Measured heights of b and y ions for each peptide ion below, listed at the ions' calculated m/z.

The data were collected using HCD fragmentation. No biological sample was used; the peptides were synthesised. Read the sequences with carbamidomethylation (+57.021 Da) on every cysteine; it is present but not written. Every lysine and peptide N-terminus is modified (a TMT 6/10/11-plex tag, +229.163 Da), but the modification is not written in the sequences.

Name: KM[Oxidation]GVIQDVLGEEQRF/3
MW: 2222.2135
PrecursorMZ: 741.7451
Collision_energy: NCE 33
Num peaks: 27
166.086 22 y1+
294.218 15 b1++
322.187 5 y2+
367.735 2 b2++
396.246 11 b3++
439.722 4 y7++
445.780 35 b4++
450.246 55 y3+
502.322 29 b5++
566.352 15 b6++
579.289 24 y4+
587.428 15 b1+
623.865 100 b7++
673.399 40 b8++
708.331 9 y5+
729.941 20 b9++
758.452 7 b10++
765.353 65 y6+
791.485 9 b3+
822.973 11 b11++
878.437 55 y7+
887.495 13 b12++
951.524 5 b13++
977.505 47 y8+
1092.532 25 y9+
1220.591 22 y10+
1333.675 13 y11+

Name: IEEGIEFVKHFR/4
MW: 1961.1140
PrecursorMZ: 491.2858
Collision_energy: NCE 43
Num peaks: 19
175.119 27 y1+
230.127 5 y3++
272.840 1 y4+++
322.187 14 y2+
343.254 51 b1+
408.756 14 y4++
458.290 15 y5++
459.246 14 y3+
472.297 79 b2+
531.824 26 y6++
596.345 26 y7++
601.339 57 b3+
652.887 2 y8++
658.361 100 b4+
681.398 2 y9++
771.445 9 b5+
816.504 3 y4+
900.488 5 b6+
915.573 1 y5+

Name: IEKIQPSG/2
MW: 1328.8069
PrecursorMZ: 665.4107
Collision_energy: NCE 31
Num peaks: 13
163.071 3 y2+
260.124 18 y3+
343.254 7 b1+
388.183 2 y4+
471.823 14 b4++
535.852 100 b5++
584.379 4 b6++
627.895 10 b7++
829.555 2 b3+
858.525 3 y6+
942.639 4 b4+
987.567 5 y7+
1070.697 7 b5+

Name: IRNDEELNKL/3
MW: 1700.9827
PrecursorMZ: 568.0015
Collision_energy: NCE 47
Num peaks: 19
132.102 4 y1+
250.181 19 b2++
307.203 10 b3++
343.254 25 b1+
364.716 100 b4++
429.238 23 b5++
489.360 28 y2+
493.759 31 b6++
499.355 9 b2+
550.301 6 b7++
603.403 36 y3+
607.322 9 b8++
613.398 5 b3+
728.425 22 b4+
845.529 5 y5+
857.468 7 b5+
974.572 5 y6+
986.510 15 b6+
1213.637 7 b8+

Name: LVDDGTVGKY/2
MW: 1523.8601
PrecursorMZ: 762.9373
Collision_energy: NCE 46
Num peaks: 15
343.254 100 b1+
442.323 26 b2+
539.339 12 y2+
557.350 54 b3+
596.361 40 y3+
672.377 63 b4+
695.429 14 y4+
729.398 25 b5+
796.477 4 y5+
830.446 23 b6+
853.498 16 y6+
929.514 4 b7+
968.525 6 y7+
986.536 4 b8+
1083.552 3 y8+

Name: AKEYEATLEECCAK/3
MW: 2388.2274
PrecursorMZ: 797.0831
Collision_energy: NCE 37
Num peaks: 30
301.207 6 b1+
304.175 4 y3++
329.736 4 b2++
376.276 55 y1+
384.191 8 y4++
394.258 30 b3++
447.313 50 y2+
475.789 17 b4++
540.310 89 b5++
575.829 66 b6++
607.344 50 y3+
626.353 100 b7++
658.465 6 b2+
682.895 40 b8++
747.416 54 b9++
767.374 54 y4+
787.508 6 b3+
811.938 31 b10++
891.953 6 b11++
896.417 38 y5+
950.571 5 b4+
1025.459 32 y6+
1045.021 3 y13++
1079.614 9 b5+
1138.543 11 y7+
1150.651 9 b6+
1239.591 5 y8+
1251.698 6 b7+
1310.628 4 y9+
1364.783 4 b8+

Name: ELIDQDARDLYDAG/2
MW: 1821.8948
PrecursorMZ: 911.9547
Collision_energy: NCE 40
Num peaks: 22
147.076 3 y2+
262.103 2 y3+
359.213 100 b1+
425.167 2 y4+
472.297 64 b2+
585.381 37 b3+
585.819 5 b8++
643.333 12 b9++
699.875 2 b10++
700.408 55 b4+
781.407 1 b11++
809.379 3 y7+
828.466 8 b5+
838.920 10 b12++
880.416 62 y8+
943.493 29 b6+
995.443 2 y9+
1014.531 6 b7+
1123.501 12 y10+
1238.528 4 y11+
1351.612 3 y12+
1464.697 4 y13+

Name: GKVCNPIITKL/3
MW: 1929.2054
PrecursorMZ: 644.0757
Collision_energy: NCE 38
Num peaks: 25
132.102 1 y1+
287.192 1 b1+
322.728 5 b2++
372.263 7 b3++
452.278 19 b4++
457.318 2 y6++
489.360 13 y2+
509.299 100 b5++
557.826 38 b6++
590.407 46 y3+
594.355 1 y8++
614.368 58 b7++
670.910 18 b8++
703.492 45 y4+
721.434 5 b9++
743.518 2 b3+
816.576 8 y5+
822.518 3 y10++
903.549 3 b4+
913.628 22 y6+
1017.592 10 b5+
1027.671 3 y7+
1187.702 3 y8+
1227.728 2 b7+
1340.812 2 b8+

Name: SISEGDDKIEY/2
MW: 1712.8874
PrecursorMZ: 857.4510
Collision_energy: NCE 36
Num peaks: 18
182.081 2 y1+
317.202 73 b1+
430.286 39 b2+
517.318 26 b3+
645.851 49 b8++
646.361 55 b4+
702.393 34 b9++
703.382 11 b5+
766.914 45 b10++
781.466 79 y4+
818.409 64 b6+
896.493 40 y5+
933.436 100 b7+
1011.520 7 y6+
1068.541 31 y7+
1197.584 11 y8+
1284.616 32 y9+
1397.700 13 y10+

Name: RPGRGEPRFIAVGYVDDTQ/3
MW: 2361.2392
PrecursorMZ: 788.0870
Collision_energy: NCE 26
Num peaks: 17
147.076 64 y1+
248.124 24 y2+
348.727 12 b4++
363.151 3 y3+
377.238 6 b5++
386.271 9 b1+
441.759 100 b6++
568.336 6 b8++
698.412 6 b10++
783.465 30 b12++
893.507 12 b14++
943.042 12 b15++
988.995 12 y18++
1000.555 18 b16++
1058.068 15 b17++
1108.592 9 b18++
1480.743 18 y13+

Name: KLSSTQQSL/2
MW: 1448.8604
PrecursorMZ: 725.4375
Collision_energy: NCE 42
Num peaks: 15
132.102 23 y1+
219.134 20 y2+
347.193 2 y3+
437.792 50 b4++
488.316 56 b5++
552.345 100 b6++
587.428 44 b1+
616.374 56 b7++
659.890 8 b8++
700.512 14 b2+
787.544 15 b3+
874.576 17 b4+
975.624 18 b5+
1103.682 22 b6+
1231.741 2 b7+

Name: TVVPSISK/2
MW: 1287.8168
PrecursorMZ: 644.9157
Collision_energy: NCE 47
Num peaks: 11
331.218 100 b1+
332.216 16 y4++
376.276 32 y1+
430.286 82 b2+
463.308 26 y2+
529.355 26 b3+
576.392 9 y3+
663.424 9 y4+
713.440 2 b5+
760.477 29 y5+
859.545 3 y6+